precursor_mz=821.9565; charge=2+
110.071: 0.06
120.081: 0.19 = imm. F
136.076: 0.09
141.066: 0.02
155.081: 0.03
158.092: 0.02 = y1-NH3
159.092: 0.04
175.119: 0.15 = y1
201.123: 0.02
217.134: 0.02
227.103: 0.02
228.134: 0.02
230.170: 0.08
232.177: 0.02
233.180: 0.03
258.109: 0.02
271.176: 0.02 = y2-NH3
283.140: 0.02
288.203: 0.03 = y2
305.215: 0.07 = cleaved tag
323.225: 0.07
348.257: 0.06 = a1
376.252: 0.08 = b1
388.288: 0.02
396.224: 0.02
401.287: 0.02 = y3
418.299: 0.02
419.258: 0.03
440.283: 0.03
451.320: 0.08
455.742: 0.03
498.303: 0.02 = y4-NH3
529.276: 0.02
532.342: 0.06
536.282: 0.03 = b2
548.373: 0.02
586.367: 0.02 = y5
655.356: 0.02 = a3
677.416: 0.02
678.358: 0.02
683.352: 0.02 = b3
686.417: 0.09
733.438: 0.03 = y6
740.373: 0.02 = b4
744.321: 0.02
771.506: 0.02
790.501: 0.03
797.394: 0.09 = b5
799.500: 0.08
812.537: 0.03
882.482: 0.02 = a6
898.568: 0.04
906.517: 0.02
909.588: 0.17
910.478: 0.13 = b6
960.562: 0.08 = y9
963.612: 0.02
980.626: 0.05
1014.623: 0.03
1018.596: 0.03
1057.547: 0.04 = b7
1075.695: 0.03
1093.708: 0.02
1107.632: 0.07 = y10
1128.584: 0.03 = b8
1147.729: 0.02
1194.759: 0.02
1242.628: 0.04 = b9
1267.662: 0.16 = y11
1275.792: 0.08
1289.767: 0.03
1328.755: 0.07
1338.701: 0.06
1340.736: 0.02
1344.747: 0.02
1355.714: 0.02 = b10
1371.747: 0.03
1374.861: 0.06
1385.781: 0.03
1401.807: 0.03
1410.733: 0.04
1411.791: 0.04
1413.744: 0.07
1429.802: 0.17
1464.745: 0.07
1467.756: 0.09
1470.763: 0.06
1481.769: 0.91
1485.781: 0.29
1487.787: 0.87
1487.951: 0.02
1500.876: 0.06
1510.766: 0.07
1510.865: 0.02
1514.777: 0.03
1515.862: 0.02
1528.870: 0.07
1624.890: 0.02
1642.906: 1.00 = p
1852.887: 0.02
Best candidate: [TMTpro]-AC[Carbamidomethyl]FGGLFANLIR - 0.99
PTMs: a TMTpro tag on the N-terminus and carbamidomethylation on C2 | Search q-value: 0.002 | From protein: Dual E2 ubiquitin-conjugating enzyme/E3 ubiquitin-protein ligase BIRC6 (Birc6, A0A0G2JZ53) | Taxon: Rattus norvegicus | Residues the ladder does not order: none

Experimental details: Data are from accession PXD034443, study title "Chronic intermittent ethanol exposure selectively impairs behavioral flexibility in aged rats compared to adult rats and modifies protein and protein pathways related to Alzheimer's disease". In terms of species, the sample is from Rattus norvegicus. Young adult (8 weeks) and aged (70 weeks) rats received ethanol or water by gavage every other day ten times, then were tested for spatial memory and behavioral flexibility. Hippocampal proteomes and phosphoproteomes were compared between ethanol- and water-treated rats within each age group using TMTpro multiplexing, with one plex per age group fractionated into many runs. The proteins had been digested by trypsin. Data acquired on Q Exactive HF.